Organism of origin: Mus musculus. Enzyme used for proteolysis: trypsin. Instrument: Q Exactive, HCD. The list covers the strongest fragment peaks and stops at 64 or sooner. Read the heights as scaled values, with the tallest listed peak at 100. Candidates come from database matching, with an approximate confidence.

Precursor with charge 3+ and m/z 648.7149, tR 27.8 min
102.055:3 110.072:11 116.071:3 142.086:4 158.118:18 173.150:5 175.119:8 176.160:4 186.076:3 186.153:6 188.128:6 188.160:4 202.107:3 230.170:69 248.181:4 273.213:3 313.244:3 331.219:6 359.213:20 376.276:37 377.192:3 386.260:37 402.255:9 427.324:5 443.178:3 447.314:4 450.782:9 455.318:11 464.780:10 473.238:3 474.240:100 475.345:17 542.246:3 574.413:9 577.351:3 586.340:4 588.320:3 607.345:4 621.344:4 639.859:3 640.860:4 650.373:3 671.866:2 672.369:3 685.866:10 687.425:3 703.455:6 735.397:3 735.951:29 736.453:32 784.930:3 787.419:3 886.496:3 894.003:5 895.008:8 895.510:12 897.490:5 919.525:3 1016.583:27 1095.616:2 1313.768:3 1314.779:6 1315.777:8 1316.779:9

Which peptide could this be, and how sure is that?
(tmt)-EDPK(tmt)PSQ(deam)EVVK(tmt) (95%)

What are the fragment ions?
376.276	y1
475.345	y2
574.413	y3
703.455	y4
919.525	y6
1016.583	y7
687.425	y8^2
735.951	y9^2
359.213	b1
474.240	b2
464.780	b4^2
621.344	b7^2
685.866	b8^2
735.397	b9^2
784.930	b10^2
1095.616	b6-NH3
331.219	a1
427.324	internal PK(tmt)-CO
443.178	internal PSQ(deam)E
455.318	internal PK(tmt)
542.246	internal PSQ(deam)EV
897.490	internal PK(tmt)PSQ(deam)E
102.055	imm(E)
230.170	tag ion
736.453	y9^2 M+1

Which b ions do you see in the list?
b1, b2, b4, b7, b8, b9 and b10.

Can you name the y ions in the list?
y1, y2, y3, y4, y6, y7, y8 and y9.

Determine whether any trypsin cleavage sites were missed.
None were missed.